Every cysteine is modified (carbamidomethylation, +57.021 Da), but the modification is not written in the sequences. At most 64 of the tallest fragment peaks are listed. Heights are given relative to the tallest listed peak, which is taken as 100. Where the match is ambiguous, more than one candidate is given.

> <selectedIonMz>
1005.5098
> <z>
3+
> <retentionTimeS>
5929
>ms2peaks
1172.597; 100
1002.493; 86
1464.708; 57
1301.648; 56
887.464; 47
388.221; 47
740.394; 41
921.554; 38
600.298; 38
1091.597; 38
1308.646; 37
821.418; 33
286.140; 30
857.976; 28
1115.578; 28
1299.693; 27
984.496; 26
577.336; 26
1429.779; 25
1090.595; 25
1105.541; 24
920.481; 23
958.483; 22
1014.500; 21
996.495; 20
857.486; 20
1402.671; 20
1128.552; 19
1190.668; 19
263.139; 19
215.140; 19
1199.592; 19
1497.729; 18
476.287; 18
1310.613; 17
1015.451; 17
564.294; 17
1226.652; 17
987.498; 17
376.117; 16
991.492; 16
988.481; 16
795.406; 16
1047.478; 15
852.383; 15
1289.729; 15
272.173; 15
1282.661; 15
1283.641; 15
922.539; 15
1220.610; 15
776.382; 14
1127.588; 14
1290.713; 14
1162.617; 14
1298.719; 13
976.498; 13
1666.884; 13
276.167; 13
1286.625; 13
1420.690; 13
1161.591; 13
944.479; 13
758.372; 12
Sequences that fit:
* [Acetyl]-M[Oxidation]EGAKPTLQLVYQAVQALYHDPDPSGK (confidence 0.90)
Mods: acetylation on the N-terminus and oxidation on M1
Theoretical neutral mass: 3013.4855 Da
Intensity explained: 21%
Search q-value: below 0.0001
Taxon: Homo sapiens
Peaks accounted for: [(388.221, "y4"), (600.298, "y6"), (852.383, "y8"), (1015.451, "y9"), (1128.552, "y10"), (1199.592, "y11"), (1497.729, "y14"), (944.479, "y17++"), (1220.610, "y22++"), (376.117, "b3"), (1014.500, "b9"), (1127.588, "b10"), (564.294, "b10++"), (1226.652, "b11"), (1310.613, "y12-NH3"), (996.495, "b9-H2O")]

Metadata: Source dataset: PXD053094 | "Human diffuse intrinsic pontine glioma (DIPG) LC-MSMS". Sample source (organism): Homo sapiens. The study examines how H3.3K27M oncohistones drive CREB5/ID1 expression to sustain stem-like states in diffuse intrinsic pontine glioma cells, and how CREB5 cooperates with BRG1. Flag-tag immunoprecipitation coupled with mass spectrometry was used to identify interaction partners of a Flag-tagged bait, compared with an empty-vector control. Conditions of this sample: material: anti-Flag immunoprecipitate from whole-cell lysate; extract: Flag affinity pull-down, SDS-PAGE gel bands. The digesting enzyme was trypsin. Instrument and fragmentation method: Q Exactive HF, HCD.